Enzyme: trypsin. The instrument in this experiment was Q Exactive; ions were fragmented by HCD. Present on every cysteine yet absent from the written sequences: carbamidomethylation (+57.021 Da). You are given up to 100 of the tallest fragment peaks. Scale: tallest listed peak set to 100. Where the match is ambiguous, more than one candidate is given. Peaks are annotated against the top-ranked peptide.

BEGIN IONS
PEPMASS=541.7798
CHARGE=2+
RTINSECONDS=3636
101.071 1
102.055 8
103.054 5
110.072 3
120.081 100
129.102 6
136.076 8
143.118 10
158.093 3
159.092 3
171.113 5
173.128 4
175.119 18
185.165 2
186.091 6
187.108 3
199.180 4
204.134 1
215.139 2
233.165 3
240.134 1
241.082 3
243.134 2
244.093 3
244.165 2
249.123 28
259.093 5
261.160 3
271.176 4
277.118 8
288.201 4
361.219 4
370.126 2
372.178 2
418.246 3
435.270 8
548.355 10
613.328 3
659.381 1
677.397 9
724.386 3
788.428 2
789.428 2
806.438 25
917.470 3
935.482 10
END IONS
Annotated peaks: 175.119 y1 +R, 288.201 y2 +L, 435.270 y3 +F, 548.355 y4 +L, 677.397 y5 +E, 806.438 y6 +E, 935.482 y7 +E, 277.118 b2 +FE, 158.093 y1-NH3, 271.176 y2-NH3, 418.246 y3-NH3, 659.381 y5-H2O, 788.428 y6-H2O, 917.470 y7-H2O, 249.123 a2, 215.139 int. EL-CO, 233.165 int. LF-CO, 241.082 int. EE-H2O, 243.134 int. EL, 259.093 int. EE, 261.160 int. LF, 372.178 int. EEL, 102.055 imm(E), 120.081 imm(F)
Peptide matches:
#1 FEEELFLR 99%
PTMs: none
Calculated monoisotopic mass: 1081.5444 Da
Precursor mass error: +0.6 ppm
Share of listed intensity explained: 77%
Order taken from the database: none